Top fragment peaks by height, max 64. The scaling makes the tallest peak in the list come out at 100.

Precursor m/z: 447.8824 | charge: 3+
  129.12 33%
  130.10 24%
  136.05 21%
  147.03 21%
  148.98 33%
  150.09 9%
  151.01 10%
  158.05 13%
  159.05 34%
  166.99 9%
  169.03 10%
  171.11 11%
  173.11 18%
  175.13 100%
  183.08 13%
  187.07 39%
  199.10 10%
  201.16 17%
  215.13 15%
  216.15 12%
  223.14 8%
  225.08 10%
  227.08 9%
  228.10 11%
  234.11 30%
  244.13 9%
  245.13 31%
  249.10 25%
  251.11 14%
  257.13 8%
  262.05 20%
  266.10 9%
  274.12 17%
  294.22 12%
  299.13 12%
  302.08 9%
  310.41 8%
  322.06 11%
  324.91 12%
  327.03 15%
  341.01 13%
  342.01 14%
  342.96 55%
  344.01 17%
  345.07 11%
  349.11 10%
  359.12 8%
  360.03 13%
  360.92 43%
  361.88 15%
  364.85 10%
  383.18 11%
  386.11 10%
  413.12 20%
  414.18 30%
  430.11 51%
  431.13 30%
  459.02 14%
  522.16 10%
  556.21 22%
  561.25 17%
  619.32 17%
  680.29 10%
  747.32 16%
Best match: WT[Phospho]KVQTASGQR
Confidence: 70%
Alternative assignments: WTKVQTAS[Phospho]GQR (prob. 10%); WTKVQT[Phospho]ASGQR (prob. 5%); something unlisted (prob. 15%)
Organism: Rattus norvegicus
Neutral mass: 1340.625 Da
Fragment ions (first sequence): 175.13 (y1), 159.05 (imm W), 619.32 (y6), 747.32 (y7), 360.03 (y3), 310.41 (y6(2+))

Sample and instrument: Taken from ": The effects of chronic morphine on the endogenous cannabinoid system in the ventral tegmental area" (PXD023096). Organism: Rattus norvegicus. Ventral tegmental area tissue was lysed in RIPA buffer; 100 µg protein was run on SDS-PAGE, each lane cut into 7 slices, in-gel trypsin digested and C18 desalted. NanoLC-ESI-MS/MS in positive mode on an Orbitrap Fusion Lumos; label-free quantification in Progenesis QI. The sample: strain: Sprague Dawley; material: ventral tegmental area tissue; extract: RIPA lysate, SDS-PAGE in-gel trypsin digest. Data were collected on Orbitrap Fusion Lumos. Expect fragment mass errors of up to 0.5 m/z.